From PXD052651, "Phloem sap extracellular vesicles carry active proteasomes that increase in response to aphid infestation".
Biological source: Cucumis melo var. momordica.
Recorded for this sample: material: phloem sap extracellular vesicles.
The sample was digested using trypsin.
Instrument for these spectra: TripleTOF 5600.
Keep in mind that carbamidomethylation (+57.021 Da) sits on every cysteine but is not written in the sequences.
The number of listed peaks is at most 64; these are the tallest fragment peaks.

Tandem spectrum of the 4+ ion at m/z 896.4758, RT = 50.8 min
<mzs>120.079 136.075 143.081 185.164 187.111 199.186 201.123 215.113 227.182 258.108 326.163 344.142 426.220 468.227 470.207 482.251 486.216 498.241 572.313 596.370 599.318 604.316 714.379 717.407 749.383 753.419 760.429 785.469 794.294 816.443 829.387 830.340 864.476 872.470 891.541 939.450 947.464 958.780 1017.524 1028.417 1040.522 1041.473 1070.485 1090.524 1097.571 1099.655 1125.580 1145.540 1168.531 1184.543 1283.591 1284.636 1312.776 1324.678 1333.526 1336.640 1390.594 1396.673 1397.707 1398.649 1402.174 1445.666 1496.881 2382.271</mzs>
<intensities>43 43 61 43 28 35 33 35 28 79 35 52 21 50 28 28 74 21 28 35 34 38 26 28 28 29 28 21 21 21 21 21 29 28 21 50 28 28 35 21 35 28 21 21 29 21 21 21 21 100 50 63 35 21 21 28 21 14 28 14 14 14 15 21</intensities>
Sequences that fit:
* AADVEILNTFQLLTAKPVVYLVNMTEKDYQR [90%]
Mods: none
Formula: C162H260N40O49S
Share of listed intensity explained: 30%
Backbone bonds with an ion: 8 of 30
Protein: Obg-like ATPase 1 (E5676_scaffold178G00400, A0A5D3C0N4)
Residues: 208-238
Observed mass: 3581.874 Da
Explained peaks: y7 (939.450); y8 (1070.485); y9 (1184.543); y10 (1283.591); y11 (1396.673); b2 (143.081); b3 (258.108); b5 (486.216); y19-H2O++ (1125.580); internal-DVE (344.142); Imm-F (120.079); Imm-Y (136.075)